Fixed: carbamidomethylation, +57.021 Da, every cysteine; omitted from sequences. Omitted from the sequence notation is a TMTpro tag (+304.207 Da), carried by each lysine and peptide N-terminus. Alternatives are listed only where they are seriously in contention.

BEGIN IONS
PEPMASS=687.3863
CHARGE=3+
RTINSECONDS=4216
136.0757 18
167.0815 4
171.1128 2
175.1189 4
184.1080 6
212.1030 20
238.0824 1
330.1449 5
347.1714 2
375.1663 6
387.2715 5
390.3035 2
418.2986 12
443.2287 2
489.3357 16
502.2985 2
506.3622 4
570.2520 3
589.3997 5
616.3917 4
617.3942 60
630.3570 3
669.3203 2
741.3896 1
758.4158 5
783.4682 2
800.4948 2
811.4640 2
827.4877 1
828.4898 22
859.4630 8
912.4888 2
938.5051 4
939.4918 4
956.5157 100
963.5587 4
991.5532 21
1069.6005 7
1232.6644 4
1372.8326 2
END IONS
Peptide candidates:
1. IAQPNYIPTQQDVLR, near certain
Elemental formula: C86[13C]7H151N23[15N]2O27 | Bond coverage: 12 of 14 | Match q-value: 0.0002 | Source protein: Guanine nucleotide-binding protein G(i) subunit alpha-1 (Gnai1, P10824) | Residues: 162-176 | Organism: Rattus norvegicus | Neutral mass: 2059.137 Da | Residues whose order the peaks leave open: P4-N5, V13-L14
Ion assignments: 956.52 (y8), 617.39 (b3), 828.49 (b5), 991.55 (b6), 212.10 (internal PN), 136.08 (immonium Y), 489.34 (b2), 418.30 (b1), 859.46 (y7), 1069.60 (y9), 375.17 (internal PNY), 184.11 (internal PN-28), 387.27 (y3), 758.42 (y6), 589.40 (a3), 175.12 (y1), 938.51 (y8-18), 963.56 (a6), 939.49 (y8-17), 1232.66 (y10), 570.25 (internal PTQQD), 630.36 (y5), 390.30 (a1), 800.49 (a5), 502.30 (y4), 669.32 (internal PTQQDV), 811.46 (b5-17), 741.39 (y6-17)

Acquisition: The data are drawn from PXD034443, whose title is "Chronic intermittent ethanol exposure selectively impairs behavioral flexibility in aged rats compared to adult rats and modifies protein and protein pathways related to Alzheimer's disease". The analysed material came from Rattus norvegicus. Sample details: material: hippocampus; time: aged (70 weeks old at start); tmt mix: ethanol gavage and water gavage rats; fraction: 4. The enzyme used for digestion was trypsin. MS/MS acquired on Q Exactive HF.